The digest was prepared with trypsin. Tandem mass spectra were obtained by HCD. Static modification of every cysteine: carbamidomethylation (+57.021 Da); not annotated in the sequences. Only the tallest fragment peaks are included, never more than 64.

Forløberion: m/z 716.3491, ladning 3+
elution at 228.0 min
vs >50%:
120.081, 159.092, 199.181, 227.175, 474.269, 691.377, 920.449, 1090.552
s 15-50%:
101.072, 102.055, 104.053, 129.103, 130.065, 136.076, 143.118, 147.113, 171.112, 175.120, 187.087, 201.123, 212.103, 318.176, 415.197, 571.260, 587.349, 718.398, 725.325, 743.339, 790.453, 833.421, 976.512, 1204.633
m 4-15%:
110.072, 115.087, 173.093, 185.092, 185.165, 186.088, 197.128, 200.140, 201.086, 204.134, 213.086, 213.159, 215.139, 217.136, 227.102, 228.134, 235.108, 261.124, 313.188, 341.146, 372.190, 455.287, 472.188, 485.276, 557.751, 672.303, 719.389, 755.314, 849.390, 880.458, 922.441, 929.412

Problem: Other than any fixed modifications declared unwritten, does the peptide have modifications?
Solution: Modifications to report: none.

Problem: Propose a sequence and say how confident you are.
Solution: NPEMVTAWQGLSDMLPTTR (confidence 0.99)

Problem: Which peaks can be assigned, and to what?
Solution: y1 = 175.120, y4 = 474.269, y5 = 587.349, y6 = 718.398, y7 = 833.421, y8 = 920.449, y10 = 1090.552, b2 = 212.103, b3 = 341.146, b4 = 472.188, b5 = 571.260, b6 = 672.303, b7 = 743.339, b8 = 929.412, b7-H2O = 725.325, imm(Q) = 101.072, imm(E) = 102.055, imm(M) = 104.053, imm(W) = 159.092

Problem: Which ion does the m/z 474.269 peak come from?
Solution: m/z 474.269 is y4: the last 4 residues (PTTR), charge 1+.

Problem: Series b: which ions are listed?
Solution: b2, b3, b4, b5, b6, b7 and b8.